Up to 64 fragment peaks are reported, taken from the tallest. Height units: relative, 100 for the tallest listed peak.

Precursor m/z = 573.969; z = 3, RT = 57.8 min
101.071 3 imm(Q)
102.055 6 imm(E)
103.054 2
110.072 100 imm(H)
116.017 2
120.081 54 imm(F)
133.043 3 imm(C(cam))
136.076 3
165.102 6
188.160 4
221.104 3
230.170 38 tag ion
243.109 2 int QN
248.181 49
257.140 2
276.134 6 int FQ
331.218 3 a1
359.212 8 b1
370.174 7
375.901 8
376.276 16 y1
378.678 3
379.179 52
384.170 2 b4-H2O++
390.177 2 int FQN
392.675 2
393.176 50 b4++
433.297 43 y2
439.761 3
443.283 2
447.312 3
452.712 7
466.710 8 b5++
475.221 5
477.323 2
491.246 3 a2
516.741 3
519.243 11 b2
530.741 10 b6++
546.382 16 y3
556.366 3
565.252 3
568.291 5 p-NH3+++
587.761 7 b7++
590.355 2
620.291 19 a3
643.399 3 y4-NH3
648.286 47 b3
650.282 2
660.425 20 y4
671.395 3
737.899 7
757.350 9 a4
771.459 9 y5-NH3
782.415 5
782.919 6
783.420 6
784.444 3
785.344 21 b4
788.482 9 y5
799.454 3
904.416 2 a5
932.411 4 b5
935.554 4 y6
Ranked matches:
1. [+229.1629]-EC[+57.0215]EHFQNLGK[+229.1629]	99%
Modifications: a TMT 6/10/11-plex tag on the N-terminus, carbamidomethylation on C2 and a TMT 6/10/11-plex tag on K10
Chemical formula: C69[13C]8H120N18[15N]2O22S
Calculated monoisotopic mass: 1718.8816 Da
Backbone bonds with an ion: 9 of 9
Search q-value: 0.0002
Organism: Bos taurus
Observed mass: 1718.885 Da

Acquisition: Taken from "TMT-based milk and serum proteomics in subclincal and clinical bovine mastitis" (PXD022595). Source organism: Bos taurus. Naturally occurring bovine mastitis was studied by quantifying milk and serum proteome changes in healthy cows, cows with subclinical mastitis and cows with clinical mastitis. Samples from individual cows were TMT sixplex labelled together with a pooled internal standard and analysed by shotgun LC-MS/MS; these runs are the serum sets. Conditions of this sample: material: serum. The peptides result from digestion with trypsin. Acquisition instrument: Q Exactive.